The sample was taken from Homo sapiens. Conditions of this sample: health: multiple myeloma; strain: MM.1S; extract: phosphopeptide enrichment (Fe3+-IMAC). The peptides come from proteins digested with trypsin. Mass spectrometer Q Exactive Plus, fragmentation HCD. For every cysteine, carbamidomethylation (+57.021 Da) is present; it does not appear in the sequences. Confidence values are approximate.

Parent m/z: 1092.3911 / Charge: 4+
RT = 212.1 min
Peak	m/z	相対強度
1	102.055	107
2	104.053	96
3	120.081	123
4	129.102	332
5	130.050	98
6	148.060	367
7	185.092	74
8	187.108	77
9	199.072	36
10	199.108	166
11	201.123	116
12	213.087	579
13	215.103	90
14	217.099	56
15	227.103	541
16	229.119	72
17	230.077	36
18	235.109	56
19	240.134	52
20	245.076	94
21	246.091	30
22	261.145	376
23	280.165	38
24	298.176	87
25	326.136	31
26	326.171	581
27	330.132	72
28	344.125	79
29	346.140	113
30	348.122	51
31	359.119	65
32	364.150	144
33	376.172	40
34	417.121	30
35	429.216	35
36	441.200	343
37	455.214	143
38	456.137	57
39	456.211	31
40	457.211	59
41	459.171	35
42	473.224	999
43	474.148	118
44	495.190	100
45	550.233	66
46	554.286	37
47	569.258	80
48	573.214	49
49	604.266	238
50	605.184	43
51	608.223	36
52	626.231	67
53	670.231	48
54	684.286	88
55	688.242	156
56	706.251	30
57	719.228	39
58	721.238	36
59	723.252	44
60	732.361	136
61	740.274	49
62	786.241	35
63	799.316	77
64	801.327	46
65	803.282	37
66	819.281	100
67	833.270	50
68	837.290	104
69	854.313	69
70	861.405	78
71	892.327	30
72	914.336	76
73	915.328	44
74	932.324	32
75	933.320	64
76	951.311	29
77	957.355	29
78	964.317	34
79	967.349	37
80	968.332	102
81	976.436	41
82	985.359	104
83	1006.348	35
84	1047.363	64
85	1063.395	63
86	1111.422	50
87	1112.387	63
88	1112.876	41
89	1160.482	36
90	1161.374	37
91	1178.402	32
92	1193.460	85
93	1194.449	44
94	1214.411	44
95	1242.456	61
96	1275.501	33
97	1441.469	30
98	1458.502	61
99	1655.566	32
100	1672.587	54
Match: FSEMMNNMGGDEDVDLPEVDGADDDS(+79.97)QDS(+79.97)DDEKMPDLE
Probability: 99%
Could also be: -
Molecular formula: C167H254N42O83P2S4
Theoretical neutral mass: 4365.5304 Da
Precursor error: +1.1 ppm
Share of listed intensity explained: 74%
Bond coverage: 18 of 37
Protein match: Prostaglandin E synthase 3 (PTGES3, Q15185)
Position in protein: 123-160
Taxon: Homo sapiens
Order not fixed by the main ion series: F1-S2, G9-D13, V14-D15, L16-E18, V19-D30
Annotated peaks:
| m/z | ion |
|---|---|
| 102.055 | Imm-E |
| 104.053 | Imm-M |
| 120.081 | Imm-F |
| 130.050 | y1-H2O |
| 148.060 | y1 |
| 185.092 | int(PD-CO) |
| 187.108 | int(DV-CO) |
| 199.108 | int(PE-CO) |
| 201.123 | int(DL-CO) |
| 213.087 | int(PD) |
| 215.103 | int(DV) |
| 217.099 | b2-H2O |
| 227.103 | int(PE) |
| 229.119 | int(DL) |
| 230.077 | int(GGD) |
| 235.109 | b2 |
| 245.076 | int(DE) |
| 246.091 | int(MN) |
| 261.145 | y2 |
| 326.171 | int(DLP) |
| 330.132 | int(DVD) |
| 344.125 | int(MPD) |
| 346.140 | b3-H2O |
| 348.122 | int(SEM) |
| 359.119 | int(GGDE) |
| 364.150 | b3 |
| 376.172 | y3 |
| 441.200 | int(PEVD) |
| 455.214 | y4-H2O |
| 457.211 | int(MPDL) |
| 459.171 | int(DEDV) |
| 473.224 | y4 |
| 495.190 | b4 |
| 569.258 | int(PEVDGA) |
| 604.266 | y5 |
| 608.223 | b5-H2O |
| 626.231 | b5 |
| 723.252 | b6-NH3 |
| 732.361 | y6 |
| 740.274 | b6 |
| 837.290 | b7-NH3 |
| 854.313 | b7 |
| 861.405 | y7 |
| 967.349 | b8-H2O |
| 968.332 | b8-NH3 |
| 976.436 | y8 |
| 985.359 | b8 |
| 1160.482 | y10-H3PO4 |
| 1178.402 | y20++ |
| 1242.456 | y22-H3PO4++ |
| 1275.501 | y11-H3PO4 |
| 1441.469 | b13-NH3 |
| 1458.502 | b13 |
| 1655.566 | b15-NH3 |
| 1672.587 | b15 |